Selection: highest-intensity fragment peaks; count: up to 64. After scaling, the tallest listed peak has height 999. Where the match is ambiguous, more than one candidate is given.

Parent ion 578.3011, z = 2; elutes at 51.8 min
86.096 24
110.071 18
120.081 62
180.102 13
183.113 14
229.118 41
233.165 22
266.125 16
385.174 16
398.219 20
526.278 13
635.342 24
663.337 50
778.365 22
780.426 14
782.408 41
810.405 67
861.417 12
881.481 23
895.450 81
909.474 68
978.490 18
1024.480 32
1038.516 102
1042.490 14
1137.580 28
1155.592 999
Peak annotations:
  895.45 y7
  398.22 b3 +FIH
  526.28 b4 +Q
  663.34 b5 +H
  810.41 b6 +F
  909.47 b7 +V
  1038.52 b8 +E
  229.12 y2-H2O
  233.17 a2
  635.34 a5
  782.41 a6
  881.48 a7
  1155.59 precursor
  86.10 immonium L/I
  110.07 immonium H
  120.08 immonium F
Proposed sequence: FIHQHFVEV
Estimated confidence: confident
Modifications: none
Elemental formula: C56H78N14O13
Intensity explained: 89%
Protein's organism: Homo sapiens
Neutral mass: 1154.588 Da
Residues the ladder does not order: F1-I2
Probable co-eluting peptide: IM(+15.99)DTERVYI (2+, m/z 578.29): y6 780.43, b7 861.42, b8 1024.48, y8 1042.49

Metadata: The sample derives from Homo sapiens. The sample: run type: fraction series; strain: SK-N-MC expressing HLA-A*02:01; material: cells; health: Ewing sarcoma; treatment: untreated; extract: HLA class I peptides (bb7.2 immunoprecipitation); fraction: 1. There was no protease digestion in this experiment. MS instrument: Orbitrap Fusion.